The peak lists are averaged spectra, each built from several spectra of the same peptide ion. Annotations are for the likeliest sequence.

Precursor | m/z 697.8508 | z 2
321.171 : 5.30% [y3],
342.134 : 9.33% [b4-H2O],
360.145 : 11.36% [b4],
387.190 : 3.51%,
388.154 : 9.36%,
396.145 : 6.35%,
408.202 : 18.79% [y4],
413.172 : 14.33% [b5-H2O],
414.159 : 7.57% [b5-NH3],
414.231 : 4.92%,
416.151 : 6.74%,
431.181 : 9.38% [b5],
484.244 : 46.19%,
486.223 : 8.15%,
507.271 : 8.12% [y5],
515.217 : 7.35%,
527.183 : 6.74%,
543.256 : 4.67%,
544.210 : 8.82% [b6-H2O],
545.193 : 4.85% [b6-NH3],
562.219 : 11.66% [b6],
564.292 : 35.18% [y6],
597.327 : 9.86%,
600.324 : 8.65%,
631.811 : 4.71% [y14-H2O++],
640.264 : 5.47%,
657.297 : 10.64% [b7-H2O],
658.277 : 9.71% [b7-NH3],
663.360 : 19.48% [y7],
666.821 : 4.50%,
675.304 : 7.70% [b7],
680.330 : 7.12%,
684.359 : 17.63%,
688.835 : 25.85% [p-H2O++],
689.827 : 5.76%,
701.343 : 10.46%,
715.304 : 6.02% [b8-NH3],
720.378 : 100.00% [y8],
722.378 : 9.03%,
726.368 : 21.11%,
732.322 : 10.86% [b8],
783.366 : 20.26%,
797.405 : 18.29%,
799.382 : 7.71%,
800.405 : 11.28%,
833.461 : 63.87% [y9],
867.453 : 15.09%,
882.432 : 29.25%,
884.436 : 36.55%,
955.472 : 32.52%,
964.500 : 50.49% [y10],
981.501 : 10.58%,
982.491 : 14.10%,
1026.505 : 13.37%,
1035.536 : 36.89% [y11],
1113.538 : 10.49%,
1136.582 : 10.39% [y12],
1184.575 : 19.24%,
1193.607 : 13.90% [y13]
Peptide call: NSGTAMLGVGVSSSK
Reliability: firm
Close rivals: none
PTMs: none; Chemical formula: C56H99N17O22S; Monoisotopic mass: 1393.6871 Da; Order not fixed by the main ion series: N1-S2, S13-K15

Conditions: Organism(s): Zea mays. Acquired with CID fragmentation.